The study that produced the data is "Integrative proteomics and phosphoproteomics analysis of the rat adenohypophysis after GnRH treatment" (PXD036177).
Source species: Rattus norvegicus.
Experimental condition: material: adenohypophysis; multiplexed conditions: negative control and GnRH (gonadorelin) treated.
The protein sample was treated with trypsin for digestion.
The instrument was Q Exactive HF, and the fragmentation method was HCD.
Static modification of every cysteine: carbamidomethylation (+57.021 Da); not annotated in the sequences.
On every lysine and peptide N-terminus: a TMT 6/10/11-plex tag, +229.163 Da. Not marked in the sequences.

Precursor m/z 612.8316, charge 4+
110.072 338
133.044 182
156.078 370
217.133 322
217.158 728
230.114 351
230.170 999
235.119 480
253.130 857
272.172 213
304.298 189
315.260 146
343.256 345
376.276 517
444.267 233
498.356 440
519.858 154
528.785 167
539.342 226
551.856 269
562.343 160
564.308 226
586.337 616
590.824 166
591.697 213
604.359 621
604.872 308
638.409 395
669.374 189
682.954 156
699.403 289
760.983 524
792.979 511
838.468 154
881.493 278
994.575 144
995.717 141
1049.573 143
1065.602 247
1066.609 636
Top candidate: QQTPPGLCPLAGNSVHADK
Match confidence: good
PTMs: only the fixed ones
Calculated mass: 2447.2997 Da
Bonds covered: 7 of 18
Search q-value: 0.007
Protein: Oligoribonuclease, mitochondrial (Rexo2, Q5U1X1)
Position in protein: 130-148
Taxon: Rattus norvegicus
Neutral mass: 2447.297 Da
Order not fixed by the main ion series: Q1-G6, L7-C8, P9-L10, G12-V15, A17-D18
Peak labels:
* 376.276 = y1
* 562.343 = y3
* 699.403 = y4
* 528.785 = y8^2
* 564.308 = y9^2
* 669.374 = y11^2
* 838.468 = b6
* 110.072 = immonium H
* 133.044 = immonium C(cam)
* 230.170 = tag ion